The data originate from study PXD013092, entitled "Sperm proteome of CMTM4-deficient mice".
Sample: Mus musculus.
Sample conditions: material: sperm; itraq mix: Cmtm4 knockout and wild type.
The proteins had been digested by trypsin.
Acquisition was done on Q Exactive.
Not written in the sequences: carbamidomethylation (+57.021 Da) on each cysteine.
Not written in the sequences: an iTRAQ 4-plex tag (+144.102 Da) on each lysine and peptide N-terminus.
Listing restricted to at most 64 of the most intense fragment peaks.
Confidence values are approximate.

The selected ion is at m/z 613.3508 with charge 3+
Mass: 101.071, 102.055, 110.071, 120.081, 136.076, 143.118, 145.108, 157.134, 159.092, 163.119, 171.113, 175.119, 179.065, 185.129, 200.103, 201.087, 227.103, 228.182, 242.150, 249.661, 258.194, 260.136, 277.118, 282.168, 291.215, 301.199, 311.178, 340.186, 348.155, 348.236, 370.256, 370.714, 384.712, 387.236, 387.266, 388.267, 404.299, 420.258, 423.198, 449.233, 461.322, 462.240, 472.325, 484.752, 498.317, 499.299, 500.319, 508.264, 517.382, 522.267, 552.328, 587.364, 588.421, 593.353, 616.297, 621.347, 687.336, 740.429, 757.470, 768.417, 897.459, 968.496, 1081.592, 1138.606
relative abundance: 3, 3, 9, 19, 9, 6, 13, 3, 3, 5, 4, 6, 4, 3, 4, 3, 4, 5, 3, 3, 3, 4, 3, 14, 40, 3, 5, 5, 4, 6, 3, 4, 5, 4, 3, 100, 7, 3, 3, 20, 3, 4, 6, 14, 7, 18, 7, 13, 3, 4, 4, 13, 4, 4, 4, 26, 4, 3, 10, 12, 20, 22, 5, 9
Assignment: HPELFEALGIAQPK - 0.99
Monoisotopic mass: 1837.0342 Da
Precursor mass error: -1.9 ppm
Intensity explained: 79%
Protein's organism: Mus musculus
Neutral mass: 1837.031 Da
Labelled peaks: y1 = 291.215; y2 = 388.267; y4 = 587.364; y6 = 757.470; b1 = 282.168; b3 = 508.264; b4 = 621.347; b4²⁺ = 311.178; b5 = 768.417; b5²⁺ = 384.712; b6 = 897.459; b6²⁺ = 449.233; b7 = 968.496; b7²⁺ = 484.752; b9 = 1138.606; y2-H2O = 370.256; y3-H2O = 498.317; y3-NH3 = 499.299; a4 = 593.353; LG-CO internal = 143.118; AL-CO internal = 157.134; LG internal = 171.113; AL internal = 185.129; AQ internal = 200.103; EA internal = 201.087; PE internal = 227.103; ALG internal = 242.150; FE internal = 277.118; PEL internal = 340.186; FEA internal = 348.155; PELFE internal = 616.297; PELFEA internal = 687.336; immonium Q = 101.071; immonium E = 102.055; immonium H = 110.071; immonium F = 120.081; intact tag = 145.108